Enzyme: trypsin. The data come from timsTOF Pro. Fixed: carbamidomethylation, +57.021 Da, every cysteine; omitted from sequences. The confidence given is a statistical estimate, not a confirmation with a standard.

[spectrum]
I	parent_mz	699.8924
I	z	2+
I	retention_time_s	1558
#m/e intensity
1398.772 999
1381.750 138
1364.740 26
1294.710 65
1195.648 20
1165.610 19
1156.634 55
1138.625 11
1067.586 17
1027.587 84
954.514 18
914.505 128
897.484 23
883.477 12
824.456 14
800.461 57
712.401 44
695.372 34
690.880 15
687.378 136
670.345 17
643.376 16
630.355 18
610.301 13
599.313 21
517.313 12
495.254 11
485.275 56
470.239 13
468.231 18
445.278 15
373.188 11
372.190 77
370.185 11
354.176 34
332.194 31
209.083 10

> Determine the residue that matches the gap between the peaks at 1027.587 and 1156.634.
The gap comes to 129.047. The residue that fits is glutamate (E), residue mass 129.043.

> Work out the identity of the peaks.
precursor 1398.772, y7 687.378, y9 914.505, y10 1027.587, b3 372.190, y8 800.461, b4 485.275, y11 1156.634, b6 712.401, b6-NH3 695.372, b3-H2O 354.176, y3 332.194, y9-NH3 897.484, b5 599.313, b11 1195.648, y6 630.355, b9 954.514, b10 1067.586, y7-NH3 670.345, precursor-H2O++ 690.880, y4 445.278, b8 883.477, y11-H2O 1138.625

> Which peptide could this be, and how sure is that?
#1 NKEINLGNALQGK [99%]

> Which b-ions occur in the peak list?
b3, b4, b5, b6, b8, b9, b10 and b11.

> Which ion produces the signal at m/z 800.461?
It is y8 at m/z 800.461: the last 8 residues (LGNALQGK), charge 1+.